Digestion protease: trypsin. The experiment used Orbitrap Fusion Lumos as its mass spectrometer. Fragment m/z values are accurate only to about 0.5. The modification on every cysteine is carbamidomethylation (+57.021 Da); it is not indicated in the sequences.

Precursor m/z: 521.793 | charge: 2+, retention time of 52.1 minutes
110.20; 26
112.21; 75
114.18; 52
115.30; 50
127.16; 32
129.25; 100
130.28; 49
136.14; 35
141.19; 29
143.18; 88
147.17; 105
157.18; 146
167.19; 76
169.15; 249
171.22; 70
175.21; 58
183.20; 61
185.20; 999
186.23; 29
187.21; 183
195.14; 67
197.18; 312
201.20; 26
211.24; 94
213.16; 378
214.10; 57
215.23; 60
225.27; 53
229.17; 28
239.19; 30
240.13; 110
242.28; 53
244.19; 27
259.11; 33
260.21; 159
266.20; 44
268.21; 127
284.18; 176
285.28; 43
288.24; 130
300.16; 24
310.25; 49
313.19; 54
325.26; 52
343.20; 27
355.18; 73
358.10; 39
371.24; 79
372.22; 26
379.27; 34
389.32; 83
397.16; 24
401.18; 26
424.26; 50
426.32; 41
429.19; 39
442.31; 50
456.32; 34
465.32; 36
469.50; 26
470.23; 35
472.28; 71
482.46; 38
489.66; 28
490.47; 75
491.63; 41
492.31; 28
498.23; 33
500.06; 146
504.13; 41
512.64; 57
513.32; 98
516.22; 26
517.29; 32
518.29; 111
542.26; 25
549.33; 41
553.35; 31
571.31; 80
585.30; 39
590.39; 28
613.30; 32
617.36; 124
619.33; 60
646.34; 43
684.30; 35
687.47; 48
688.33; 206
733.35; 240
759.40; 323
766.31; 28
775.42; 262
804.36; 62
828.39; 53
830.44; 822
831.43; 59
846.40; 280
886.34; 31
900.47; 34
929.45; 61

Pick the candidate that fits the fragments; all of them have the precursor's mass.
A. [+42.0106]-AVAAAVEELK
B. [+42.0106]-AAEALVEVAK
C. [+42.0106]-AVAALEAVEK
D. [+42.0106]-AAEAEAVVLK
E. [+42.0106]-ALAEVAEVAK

Option A.

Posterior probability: 0.85
Ions assigned: {"a2": 185.20, "y8": 830.44, "b2": 213.16, "y7": 759.40, "y6": 688.33, "b3": 284.18, "y2": 260.21, "y5": 617.36, "y4": 518.29, "y1": 147.17, "y3": 389.32, "b4": 355.18, "b2-H2O": 195.14, "y9": 929.45, "y8 M+1": 831.43, "b3-H2O": 266.20, "b5": 426.32}